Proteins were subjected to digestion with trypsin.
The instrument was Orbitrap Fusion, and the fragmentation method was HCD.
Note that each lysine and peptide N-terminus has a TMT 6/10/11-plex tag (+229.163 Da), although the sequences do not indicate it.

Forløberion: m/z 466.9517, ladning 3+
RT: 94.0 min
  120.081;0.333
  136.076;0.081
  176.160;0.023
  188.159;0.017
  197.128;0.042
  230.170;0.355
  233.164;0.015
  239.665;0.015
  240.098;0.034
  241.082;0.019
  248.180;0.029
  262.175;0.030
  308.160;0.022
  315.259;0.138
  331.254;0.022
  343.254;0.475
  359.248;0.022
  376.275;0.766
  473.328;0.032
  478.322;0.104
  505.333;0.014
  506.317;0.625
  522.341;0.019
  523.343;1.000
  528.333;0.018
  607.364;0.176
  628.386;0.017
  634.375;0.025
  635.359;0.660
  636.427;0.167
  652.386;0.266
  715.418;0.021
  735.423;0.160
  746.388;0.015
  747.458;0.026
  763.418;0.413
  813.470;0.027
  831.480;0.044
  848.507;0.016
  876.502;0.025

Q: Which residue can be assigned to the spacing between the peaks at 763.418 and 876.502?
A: Gap 113.084: leucine or isoleucine (L/I), residue mass 113.084.

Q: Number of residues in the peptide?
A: Residues: 7.

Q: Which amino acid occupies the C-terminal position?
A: Lysine [K].

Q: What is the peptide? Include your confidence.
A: LYEQLFK (firm, 99%)

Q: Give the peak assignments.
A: F immonium (120.081), Y immonium (136.076), tag ion (230.170), y2++ (262.175), a1+ (315.259), b1+ (343.254), y1-NH3+ (359.248), y1+ (376.275), a2+ (478.322), y2-H2O+ (505.333), b2+ (506.317), y2+ (523.343), a3+ (607.364), b3+ (635.359), y3+ (636.427), a4+ (735.423), b4-NH3+ (746.388), y4-NH3+ (747.458), b4+ (763.418), a5+ (848.507), b5+ (876.502)

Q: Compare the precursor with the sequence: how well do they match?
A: The m/z should be 466.9514 in theory, so the error is +0.6 ppm.